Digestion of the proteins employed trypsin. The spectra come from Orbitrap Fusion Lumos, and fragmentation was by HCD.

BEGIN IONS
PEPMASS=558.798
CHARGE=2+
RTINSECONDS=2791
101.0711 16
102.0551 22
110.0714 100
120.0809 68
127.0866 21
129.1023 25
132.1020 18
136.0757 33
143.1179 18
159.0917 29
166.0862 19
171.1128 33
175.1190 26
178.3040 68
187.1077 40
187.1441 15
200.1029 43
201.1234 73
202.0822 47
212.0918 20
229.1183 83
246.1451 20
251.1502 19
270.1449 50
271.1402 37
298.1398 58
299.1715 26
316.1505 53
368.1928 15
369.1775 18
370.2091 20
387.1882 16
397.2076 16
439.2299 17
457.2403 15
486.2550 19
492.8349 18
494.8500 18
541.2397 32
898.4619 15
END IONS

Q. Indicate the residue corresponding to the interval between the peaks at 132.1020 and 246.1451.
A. The residue matching the gap of 114.0431 is asparagine (N), residue mass 114.0429.

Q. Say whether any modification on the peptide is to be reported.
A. None.

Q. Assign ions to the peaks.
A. {"y1 +L": 132.1020, "y2 +N": 246.1451, "b2 +VE": 229.1183, "b3 +S": 316.1505, "b5 +VA": 486.2550, "b3-H2O": 298.1398, "b4-H2O": 397.2076, "a2": 201.1234, "AQA internal": 271.1402, "VAQ internal": 299.1715, "VAQA internal": 370.2091, "ESVA internal": 387.1882, "Imm-Q": 101.0711, "Imm-E": 102.0551}

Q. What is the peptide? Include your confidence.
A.
1. VESVAQAVSNL - near certain